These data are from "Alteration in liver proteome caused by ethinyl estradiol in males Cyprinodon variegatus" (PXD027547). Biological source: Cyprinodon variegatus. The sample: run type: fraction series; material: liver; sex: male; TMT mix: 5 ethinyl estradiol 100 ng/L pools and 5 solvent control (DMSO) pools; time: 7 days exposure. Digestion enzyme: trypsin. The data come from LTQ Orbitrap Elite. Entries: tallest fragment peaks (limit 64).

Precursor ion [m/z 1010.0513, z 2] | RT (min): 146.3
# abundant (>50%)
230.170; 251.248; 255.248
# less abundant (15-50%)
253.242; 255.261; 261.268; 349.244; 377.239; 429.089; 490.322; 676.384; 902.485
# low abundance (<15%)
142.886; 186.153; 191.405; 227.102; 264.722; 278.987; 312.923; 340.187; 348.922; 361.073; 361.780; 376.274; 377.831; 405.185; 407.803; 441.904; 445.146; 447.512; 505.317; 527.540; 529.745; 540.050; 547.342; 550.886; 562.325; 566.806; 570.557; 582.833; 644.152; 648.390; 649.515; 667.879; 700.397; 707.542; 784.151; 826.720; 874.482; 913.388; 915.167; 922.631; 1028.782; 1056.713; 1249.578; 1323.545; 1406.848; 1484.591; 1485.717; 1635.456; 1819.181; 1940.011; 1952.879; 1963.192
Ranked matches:
- (tmt)-FLGEPEIWNQAEK(tmt) | 99%
PTMs: a TMT 6/10/11-plex tag on the N-terminus and a TMT 6/10/11-plex tag on K13 | Elemental formula: C88[13C]8H145N19[15N]2O26 | Calculated monoisotopic mass: 2018.0879 Da | Error: +0.1 ppm | Matched intensity: 27% | Backbone bonds with an ion: 7 of 12 | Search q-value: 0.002 | Observed mass: 2018.088 Da | Residues whose order the peaks leave open: P5-E6, I7-A11
Peak assignments:
230.170  intact tag
377.239  b1+
902.485  b6+
676.384  b4+
490.322  b2+
349.244  a1+
376.274  y1+
648.390  a4+
547.342  b3+
874.482  a6+
505.317  y2+